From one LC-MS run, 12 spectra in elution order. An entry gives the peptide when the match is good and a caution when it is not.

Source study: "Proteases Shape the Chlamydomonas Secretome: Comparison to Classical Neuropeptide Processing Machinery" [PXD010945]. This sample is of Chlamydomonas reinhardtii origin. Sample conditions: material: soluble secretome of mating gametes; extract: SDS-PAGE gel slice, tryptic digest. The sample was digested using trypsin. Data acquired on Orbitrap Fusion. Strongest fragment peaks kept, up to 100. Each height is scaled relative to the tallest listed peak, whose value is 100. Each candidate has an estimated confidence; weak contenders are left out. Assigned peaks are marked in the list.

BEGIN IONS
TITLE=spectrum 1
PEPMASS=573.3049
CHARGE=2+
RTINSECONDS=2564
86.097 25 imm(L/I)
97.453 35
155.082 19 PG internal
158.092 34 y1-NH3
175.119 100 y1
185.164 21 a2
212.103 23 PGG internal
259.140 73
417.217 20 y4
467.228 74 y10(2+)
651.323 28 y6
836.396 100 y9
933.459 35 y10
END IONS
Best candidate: IVPGGAAYAGNR
Confidence: fairly confident, 90%
Close rivals: none found
Mods: none

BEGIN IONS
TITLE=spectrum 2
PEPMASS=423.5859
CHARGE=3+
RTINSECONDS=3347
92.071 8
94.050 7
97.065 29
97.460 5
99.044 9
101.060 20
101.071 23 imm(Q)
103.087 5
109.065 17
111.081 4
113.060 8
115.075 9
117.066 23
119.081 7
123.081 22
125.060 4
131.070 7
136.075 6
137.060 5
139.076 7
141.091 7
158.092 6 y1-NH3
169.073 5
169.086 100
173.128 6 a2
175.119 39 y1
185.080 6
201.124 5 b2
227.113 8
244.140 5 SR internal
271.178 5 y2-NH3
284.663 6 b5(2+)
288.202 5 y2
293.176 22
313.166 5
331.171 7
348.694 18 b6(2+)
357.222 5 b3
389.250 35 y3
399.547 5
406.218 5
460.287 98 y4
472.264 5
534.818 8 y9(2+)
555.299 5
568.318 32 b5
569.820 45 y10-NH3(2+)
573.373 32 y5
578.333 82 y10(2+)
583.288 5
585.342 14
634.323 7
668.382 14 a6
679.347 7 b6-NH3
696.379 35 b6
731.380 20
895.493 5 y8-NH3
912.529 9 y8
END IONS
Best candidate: ISRPNQLATLR
Confidence: confident, 99%
Close rivals: none found
Mods: none

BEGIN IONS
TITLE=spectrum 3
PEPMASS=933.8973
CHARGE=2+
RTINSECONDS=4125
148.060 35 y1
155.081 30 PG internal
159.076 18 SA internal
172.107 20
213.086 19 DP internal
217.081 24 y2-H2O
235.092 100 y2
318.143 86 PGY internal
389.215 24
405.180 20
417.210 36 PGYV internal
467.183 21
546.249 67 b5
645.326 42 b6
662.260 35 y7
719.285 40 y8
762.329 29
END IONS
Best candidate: LDPGYVTEDSAGPDGSASE
Confidence: fairly confident, 90%
Close rivals: none found
Mods: none

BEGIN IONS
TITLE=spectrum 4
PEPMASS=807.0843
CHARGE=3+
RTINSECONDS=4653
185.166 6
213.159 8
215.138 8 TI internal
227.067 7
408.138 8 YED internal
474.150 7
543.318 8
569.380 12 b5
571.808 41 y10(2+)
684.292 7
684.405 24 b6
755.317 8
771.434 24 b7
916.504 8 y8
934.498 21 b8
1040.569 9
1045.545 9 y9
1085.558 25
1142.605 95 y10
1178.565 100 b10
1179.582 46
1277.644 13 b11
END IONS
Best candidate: RVVTIDSYEDVPENDEVALKK
Confidence: fairly confident, 90%
Close rivals: none found
Mods: none

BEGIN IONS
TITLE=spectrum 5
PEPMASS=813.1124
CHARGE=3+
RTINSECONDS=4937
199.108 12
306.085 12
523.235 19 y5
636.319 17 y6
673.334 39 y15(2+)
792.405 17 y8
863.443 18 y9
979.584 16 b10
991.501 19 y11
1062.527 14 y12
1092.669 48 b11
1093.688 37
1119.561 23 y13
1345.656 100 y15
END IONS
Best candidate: KPAKPAATITLPEGAGAAGVLSDSSK
Confidence: fairly confident, 90%
Close rivals: none found
Mods: none

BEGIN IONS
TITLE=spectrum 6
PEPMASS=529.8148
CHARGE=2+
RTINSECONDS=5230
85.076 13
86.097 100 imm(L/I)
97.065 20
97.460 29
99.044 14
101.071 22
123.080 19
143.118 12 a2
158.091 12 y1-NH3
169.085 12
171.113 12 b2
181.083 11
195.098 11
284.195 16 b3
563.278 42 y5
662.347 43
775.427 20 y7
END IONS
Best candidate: VALVISATER
Confidence: fairly confident, 85%
Close rivals: VALIVSATER, doubtful, 5%
The peaks leave doubt about the order of one residue pair.
Mods: none

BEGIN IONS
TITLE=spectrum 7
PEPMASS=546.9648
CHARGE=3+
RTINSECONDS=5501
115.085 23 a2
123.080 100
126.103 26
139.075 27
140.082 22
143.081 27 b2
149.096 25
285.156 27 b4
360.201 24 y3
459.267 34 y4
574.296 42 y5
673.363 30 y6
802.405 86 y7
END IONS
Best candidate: AAAAAPGTLLEVDVGQR
Confidence: fairly confident, 90%
Close rivals: none found
Mods: none

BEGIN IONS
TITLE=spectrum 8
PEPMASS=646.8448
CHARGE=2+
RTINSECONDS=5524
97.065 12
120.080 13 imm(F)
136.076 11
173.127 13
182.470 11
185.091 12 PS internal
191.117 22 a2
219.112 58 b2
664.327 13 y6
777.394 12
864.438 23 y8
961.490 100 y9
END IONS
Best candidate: AFLPSITSDSVR
Confidence: fairly confident, 90%
Close rivals: none found
Mods: none

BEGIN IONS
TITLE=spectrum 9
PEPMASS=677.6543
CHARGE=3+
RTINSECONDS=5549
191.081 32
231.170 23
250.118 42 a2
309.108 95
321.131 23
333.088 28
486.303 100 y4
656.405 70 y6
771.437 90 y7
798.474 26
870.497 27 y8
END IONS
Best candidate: NYSYVM[+15.9949]ADNSVDGLPLTR
Confidence: tentative, 60%
Close rivals: none found

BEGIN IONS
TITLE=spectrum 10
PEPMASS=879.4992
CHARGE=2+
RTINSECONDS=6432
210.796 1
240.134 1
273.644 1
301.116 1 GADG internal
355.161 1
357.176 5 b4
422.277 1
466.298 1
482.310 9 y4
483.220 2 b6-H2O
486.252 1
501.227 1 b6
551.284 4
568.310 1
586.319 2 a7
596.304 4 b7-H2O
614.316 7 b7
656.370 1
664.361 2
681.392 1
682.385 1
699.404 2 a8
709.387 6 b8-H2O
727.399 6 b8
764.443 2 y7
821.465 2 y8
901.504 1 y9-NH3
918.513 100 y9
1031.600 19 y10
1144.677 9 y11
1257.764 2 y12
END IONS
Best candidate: LGADGSLLLPGPGQPPLR
Confidence: fairly confident, 90%
Close rivals: none found
Mods: none

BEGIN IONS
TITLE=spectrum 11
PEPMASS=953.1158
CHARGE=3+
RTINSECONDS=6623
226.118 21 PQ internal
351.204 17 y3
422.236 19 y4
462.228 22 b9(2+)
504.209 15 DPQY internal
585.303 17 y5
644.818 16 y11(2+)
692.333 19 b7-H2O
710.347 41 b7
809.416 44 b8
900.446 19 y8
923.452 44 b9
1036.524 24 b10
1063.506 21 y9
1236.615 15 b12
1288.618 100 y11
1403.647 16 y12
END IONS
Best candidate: IHTDGSVVNLAEAM[+15.9949]DPQYDSLYAGFK
Confidence: fairly confident, 90%
Close rivals: none found
Mods: oxidation on M14

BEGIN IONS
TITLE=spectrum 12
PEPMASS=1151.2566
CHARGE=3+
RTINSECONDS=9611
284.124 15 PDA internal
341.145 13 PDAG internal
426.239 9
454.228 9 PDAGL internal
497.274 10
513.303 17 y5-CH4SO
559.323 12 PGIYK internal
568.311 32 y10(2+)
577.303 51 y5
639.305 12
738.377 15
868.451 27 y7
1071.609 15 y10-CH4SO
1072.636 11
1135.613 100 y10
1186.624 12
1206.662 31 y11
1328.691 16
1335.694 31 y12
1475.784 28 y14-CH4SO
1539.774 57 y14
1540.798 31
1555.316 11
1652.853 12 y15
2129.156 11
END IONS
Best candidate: DDLPDAGLANVAATTFNLLGFEAPGIYKPSM[+15.9949]VK
Confidence: tentative, 60%
Close rivals: none found